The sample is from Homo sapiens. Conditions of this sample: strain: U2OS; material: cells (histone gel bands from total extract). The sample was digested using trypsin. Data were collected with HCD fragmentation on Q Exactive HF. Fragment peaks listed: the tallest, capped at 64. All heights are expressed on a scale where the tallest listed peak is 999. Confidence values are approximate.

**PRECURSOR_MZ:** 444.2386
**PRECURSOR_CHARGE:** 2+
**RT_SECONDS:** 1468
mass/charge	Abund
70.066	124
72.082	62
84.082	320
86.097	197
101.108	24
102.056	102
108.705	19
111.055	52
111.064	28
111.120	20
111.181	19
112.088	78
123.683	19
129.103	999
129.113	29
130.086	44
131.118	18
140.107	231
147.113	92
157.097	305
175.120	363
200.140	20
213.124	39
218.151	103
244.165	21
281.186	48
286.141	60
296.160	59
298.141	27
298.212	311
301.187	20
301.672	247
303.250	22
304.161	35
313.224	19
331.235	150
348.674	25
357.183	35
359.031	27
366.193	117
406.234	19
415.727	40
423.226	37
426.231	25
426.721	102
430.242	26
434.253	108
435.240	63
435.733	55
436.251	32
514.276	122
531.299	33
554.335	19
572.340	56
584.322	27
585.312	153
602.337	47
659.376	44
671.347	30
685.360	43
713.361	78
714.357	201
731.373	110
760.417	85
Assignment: GVEAARER (99%)
Elemental formula: C35H62N14O13
Calculated mass: 886.4621 Da
Precursor error: +0.6 ppm
Share of listed intensity explained: 56%
Bond coverage: 6 of 7
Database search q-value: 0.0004
Measured neutral mass: 886.463 Da
Order not fixed by the main ion series: A5-R6
Interpreted peaks:
imm(V): 72.082
imm(E): 102.056
imm(R-NH3): 112.088
a2: 129.103
imm(R): 129.113
b2: 157.097
y1: 175.120
b3: 286.141
y5(2+): 301.672
y2: 304.161
b7-NH3(2+): 348.674
b4: 357.183
y6(2+): 366.193
y7(2+): 415.727
precursor-H2O(2+): 435.240
precursor-NH3(2+): 435.733
y4-NH3: 514.276
y4: 531.299
b6: 584.322
y5-NH3: 585.312
y5: 602.337
a7: 685.360
b7: 713.361
y6-NH3: 714.357
y6: 731.373
Likely interfering peptide: KTSATVGPK (2+, m/z 444.76): y1 147.113, y2 244.165, y3 301.187, y6 572.340, y7 659.376, y8 760.417